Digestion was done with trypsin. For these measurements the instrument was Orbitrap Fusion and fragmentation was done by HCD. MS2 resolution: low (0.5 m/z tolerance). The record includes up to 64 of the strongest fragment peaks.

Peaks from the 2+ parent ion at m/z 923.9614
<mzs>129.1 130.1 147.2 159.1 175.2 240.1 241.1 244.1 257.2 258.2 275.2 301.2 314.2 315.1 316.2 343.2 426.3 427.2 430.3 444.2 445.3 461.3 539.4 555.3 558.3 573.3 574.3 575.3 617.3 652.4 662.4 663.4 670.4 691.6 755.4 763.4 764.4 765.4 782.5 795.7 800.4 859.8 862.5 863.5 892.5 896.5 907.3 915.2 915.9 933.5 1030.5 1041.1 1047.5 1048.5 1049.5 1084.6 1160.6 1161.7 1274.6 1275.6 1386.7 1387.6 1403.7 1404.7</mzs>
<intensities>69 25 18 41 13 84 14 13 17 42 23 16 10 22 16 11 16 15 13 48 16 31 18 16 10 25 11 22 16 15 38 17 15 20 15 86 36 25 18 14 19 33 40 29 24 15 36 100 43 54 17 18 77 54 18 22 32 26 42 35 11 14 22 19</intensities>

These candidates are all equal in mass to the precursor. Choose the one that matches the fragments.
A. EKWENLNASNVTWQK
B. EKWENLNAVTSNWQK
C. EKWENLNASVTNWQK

B

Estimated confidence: 99%
Peak assignments: 915.2 = precursor-18^2; 763.4 = y_6; 240.1 = b_2-18; 1047.5 = y_9; 129.1 = y_1-18; 933.5 = y_8; 1048.5 = y_9 M+1; 444.2 = b_3; 258.2 = b_2; 1274.6 = y_11; 159.1 = Imm-W; 862.5 = y_7; 662.4 = y_5; 764.4 = y_6 M+1; 1275.6 = y_11 M+1; 859.8 = y_14^2; 1160.6 = y_10; 461.3 = y_3; 863.5 = y_7 M+1; 1161.7 = y_10 M+1; 573.3 = b_4; 275.2 = y_2; 575.3 = y_4; 1403.7 = y_12; 1084.6 = b_9; 800.4 = b_6; 1404.7 = y_12 M+1; 782.5 = b_6-18; 147.2 = y_1; 663.4 = y_5 M+1; 1030.5 = y_9-17; 257.2 = y_2-18; 445.3 = b_3 M+1; 426.3 = b_3-18; 555.3 = b_4-18; 896.5 = b_7-18; 670.4 = b_5-17; 795.7 = y_13^2; 1386.7 = b_12; 574.3 = b_4 M+1; 558.3 = y_4-17